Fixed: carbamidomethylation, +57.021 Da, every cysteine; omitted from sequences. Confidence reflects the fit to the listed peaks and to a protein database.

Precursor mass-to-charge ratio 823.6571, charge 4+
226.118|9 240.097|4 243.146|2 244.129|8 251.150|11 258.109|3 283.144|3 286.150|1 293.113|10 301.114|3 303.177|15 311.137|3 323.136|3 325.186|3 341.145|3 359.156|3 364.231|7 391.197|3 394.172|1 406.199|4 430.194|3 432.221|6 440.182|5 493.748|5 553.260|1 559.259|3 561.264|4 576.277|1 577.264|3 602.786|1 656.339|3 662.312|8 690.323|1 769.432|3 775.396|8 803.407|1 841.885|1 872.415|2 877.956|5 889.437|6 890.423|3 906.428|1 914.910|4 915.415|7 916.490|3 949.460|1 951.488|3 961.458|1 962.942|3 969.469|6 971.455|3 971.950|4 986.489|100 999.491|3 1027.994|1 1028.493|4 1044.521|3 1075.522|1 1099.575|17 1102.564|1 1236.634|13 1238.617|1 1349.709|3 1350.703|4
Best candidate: ADNKFNKEQQN(+0.98)AFYEILHLPNLTEEQR at M+1
Estimated confidence: very likely, 85%
Monoisotopic mass: 3289.6004 Da | Intensity explained: 82% | Bond coverage: 18 of 26 | Protein's organism: Staphylococcus aureus | Neutral mass: 3290.599 Da (M+1 peak)
Identified fragments: y8 = 986.489, y9 = 1099.575, y2 = 303.177, y10 = 1236.634, int(LH) = 251.150, int(YE) = 293.113, y6 = 775.396, y5 = 662.312, b15++ 13C = 915.415, int(ILH) = 364.231, y7 = 889.437, y3 = 432.221, y8-NH3 = 969.469, y8++ = 493.748, int(FYE) = 440.182, y14++ = 877.956, b15++ = 914.910, b16++ 13C = 971.950, b17++ 13C = 1028.493, int(EQ-H2O) = 240.097, y4 = 561.264, y11 13C = 1350.703, int(YEI) = 406.199, y11 = 1349.709, int(FY-CO) = 283.144, y15++ = 951.488, b16++ = 971.455, int(EQ) = 258.109, int(LPN) = 325.186, y17++ = 1044.521, int(FY) = 311.137, b16-NH3++ = 962.942, b3 = 301.114, y7-NH3 = 872.415, int(NK) = 243.146, b5 = 576.277, b6 = 690.323, b17++ = 1027.994, y2-NH3 = 286.150, b9 = 1075.522

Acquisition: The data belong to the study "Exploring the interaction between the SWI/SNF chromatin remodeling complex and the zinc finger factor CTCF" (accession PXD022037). Organism: Homo sapiens. Peptides were generated by digestion with trypsin. Note that the data were acquired on Q Exactive HF with HCD fragmentation.